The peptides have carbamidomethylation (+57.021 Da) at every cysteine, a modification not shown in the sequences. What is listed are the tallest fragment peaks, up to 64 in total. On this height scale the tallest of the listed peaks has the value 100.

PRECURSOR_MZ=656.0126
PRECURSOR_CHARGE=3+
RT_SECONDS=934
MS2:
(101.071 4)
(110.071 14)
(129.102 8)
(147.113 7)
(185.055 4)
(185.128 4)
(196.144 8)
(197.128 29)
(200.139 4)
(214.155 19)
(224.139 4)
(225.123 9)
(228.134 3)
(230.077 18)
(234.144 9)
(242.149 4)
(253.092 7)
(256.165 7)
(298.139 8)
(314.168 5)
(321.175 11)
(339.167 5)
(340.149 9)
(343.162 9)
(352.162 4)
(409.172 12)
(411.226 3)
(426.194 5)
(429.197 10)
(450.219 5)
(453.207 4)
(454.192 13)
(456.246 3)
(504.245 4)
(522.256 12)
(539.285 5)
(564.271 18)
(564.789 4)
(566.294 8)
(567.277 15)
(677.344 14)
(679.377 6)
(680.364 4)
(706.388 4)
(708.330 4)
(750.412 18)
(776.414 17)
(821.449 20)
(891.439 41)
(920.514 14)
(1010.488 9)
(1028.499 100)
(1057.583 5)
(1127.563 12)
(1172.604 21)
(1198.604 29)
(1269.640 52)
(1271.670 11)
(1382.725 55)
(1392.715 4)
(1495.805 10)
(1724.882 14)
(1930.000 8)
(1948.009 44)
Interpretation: QLDNILAAVHDVLNESSK [very strong]
Chemical formula: C84H140N24O30 | Monoisotopic mass: 1965.0167 Da | Share of listed intensity explained: 78% | Observed mass: 1965.016 Da | Order not fixed by the main ion series: Q1-L2, D3-N4, L13-N14
Fragment assignments: {"a1": 101.07, "immonium H": 110.07, "y1-H2O": 129.10, "y1": 147.11, "int LA": 185.13, "int NI-CO": 200.14, "a2": 214.16, "b2-H2O": 224.14, "b2-NH3": 225.12, "int NI": 228.13, "int DN": 230.08, "y2": 234.14, "b2": 242.15, "int HD": 253.09, "int LAA": 256.17, "y3": 321.18, "b3-H2O": 339.17, "b3-NH3": 340.15, "int LDN": 343.16, "int VHD": 352.16, "y4": 450.22, "b4-H2O": 453.21, "b4-NH3": 454.19, "int LDNI": 456.25, "b5-H2O": 566.29, "b5-NH3": 567.28, "y6": 677.34, "b6-H2O": 679.38, "b6-NH3": 680.36, "b7-H2O": 750.41, "y7": 776.41, "b8-H2O": 821.45, "y8": 891.44, "b9-H2O": 920.51, "y9-H2O": 1010.49, "y9": 1028.50, "b10-H2O": 1057.58, "y10": 1127.56, "b11-H2O": 1172.60, "y11": 1198.60, "y12": 1269.64, "b12-H2O": 1271.67, "y13": 1382.73, "y14": 1495.81, "y16": 1724.88}

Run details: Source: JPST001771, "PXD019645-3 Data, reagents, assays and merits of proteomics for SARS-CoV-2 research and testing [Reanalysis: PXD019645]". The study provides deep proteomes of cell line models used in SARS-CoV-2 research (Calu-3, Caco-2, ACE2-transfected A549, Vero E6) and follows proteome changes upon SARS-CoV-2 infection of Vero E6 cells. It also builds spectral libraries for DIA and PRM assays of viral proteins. Sample conditions: material: cells. Proteins were subjected to digestion with trypsin. Recorded on Orbitrap Fusion Lumos.